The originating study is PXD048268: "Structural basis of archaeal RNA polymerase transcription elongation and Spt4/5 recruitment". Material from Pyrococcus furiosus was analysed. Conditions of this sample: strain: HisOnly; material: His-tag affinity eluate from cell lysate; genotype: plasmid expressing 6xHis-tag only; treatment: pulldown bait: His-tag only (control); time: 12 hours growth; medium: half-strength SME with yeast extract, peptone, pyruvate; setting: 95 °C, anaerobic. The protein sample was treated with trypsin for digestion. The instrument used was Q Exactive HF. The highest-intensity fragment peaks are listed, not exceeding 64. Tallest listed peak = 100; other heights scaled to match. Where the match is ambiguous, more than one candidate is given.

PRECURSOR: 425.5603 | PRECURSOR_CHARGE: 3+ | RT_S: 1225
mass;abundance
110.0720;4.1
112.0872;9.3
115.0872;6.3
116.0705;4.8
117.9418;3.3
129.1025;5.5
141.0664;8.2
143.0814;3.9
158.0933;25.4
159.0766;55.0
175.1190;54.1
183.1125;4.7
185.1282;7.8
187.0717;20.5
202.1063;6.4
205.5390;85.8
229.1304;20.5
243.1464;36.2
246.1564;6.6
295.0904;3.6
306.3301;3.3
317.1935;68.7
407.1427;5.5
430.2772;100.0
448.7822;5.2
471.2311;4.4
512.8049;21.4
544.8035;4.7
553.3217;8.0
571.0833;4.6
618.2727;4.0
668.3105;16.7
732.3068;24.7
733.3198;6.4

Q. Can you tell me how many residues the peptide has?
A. It has 11 residues.

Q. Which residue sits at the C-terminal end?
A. Arginine, i.e. R.

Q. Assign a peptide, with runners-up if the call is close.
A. DAQRM[+15.9949]NILAAR
Chance of being right: 99%

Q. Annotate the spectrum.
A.
| m/z | ion |
|---|---|
| 175.1190 | y1 |
| 246.1564 | y2 |
| 317.1935 | y3 |
| 430.2772 | y4 |
| 544.8035 | y9++ |
| 187.0717 | b2 |
| 471.2311 | b4 |
| 618.2727 | b5 |
| 732.3068 | b6 |
| 158.0933 | y1-NH3 |
| 229.1304 | y2-NH3 |
| 512.8049 | y9-CH4SO++ |
| 668.3105 | b6-CH4SO |
| 159.0766 | a2 |
| 115.0872 | int AA-CO |
| 143.0814 | int AA |
| 185.1282 | int LA |
| 112.0872 | R-NH3 immonium |

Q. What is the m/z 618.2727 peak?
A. That's b5 at m/z 618.2727, in other words the first 5 residues (DAQRM), charge 1+.